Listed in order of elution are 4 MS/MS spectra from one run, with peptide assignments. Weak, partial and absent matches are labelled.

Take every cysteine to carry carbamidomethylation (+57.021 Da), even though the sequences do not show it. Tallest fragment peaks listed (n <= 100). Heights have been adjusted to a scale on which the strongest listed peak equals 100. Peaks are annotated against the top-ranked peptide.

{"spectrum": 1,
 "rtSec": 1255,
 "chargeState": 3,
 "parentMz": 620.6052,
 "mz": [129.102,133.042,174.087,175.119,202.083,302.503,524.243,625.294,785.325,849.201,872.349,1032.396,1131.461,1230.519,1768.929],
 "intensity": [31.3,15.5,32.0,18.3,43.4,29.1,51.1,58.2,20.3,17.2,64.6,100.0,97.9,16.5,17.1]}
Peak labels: 175.119 -> y1, 524.243 -> y4, 625.294 -> y5, 785.325 -> y6, 872.349 -> y7, 1032.396 -> y8, 1131.461 -> y9, 1230.519 -> y10, 202.083 -> b2, 174.087 -> a2, 133.042 -> imm. C(cam)
Hits: {"NSADNKVVCSCTEGYR": 0.99}
Theoretical neutral mass: 1858.7938 Da
Bonds covered: 9 of 15

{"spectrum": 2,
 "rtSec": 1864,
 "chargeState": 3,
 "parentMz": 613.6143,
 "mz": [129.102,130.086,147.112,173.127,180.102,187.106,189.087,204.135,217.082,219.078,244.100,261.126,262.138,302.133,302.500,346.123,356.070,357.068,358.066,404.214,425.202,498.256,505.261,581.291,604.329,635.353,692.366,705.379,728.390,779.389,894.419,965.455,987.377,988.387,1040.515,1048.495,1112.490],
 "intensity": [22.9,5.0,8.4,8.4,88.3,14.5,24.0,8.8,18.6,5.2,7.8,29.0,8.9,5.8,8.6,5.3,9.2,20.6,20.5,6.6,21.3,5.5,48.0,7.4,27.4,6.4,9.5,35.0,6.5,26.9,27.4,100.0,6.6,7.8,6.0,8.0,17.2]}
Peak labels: none made
Hits: unassigned

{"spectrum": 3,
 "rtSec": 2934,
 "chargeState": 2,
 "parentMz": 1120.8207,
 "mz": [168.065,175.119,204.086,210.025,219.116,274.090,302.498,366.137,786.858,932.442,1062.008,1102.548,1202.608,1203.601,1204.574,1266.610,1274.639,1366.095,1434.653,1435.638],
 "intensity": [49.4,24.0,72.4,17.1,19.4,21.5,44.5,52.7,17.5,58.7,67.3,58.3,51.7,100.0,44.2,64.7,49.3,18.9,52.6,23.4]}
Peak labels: none made
Hits: unassigned

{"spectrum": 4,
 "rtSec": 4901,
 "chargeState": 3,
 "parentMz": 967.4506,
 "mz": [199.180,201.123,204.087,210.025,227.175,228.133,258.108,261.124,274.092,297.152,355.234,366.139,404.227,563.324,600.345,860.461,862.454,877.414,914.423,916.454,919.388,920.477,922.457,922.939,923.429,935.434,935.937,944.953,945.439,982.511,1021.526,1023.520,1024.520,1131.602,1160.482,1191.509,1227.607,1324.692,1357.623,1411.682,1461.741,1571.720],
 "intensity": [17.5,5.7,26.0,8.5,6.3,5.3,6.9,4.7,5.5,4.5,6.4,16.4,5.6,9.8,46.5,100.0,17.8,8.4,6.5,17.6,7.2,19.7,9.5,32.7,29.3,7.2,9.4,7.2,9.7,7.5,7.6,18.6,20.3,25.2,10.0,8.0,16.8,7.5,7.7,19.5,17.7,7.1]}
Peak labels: none made
Hits: no reliable match

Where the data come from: The origin of the sample is Homo sapiens. Experimental condition: material: depleted plasma; time: baseline; treatment: none (pre-treatment); clinical group: axial spondyloarthritis, non-responder. Enzyme: trypsin. Recorded on Q Exactive HF.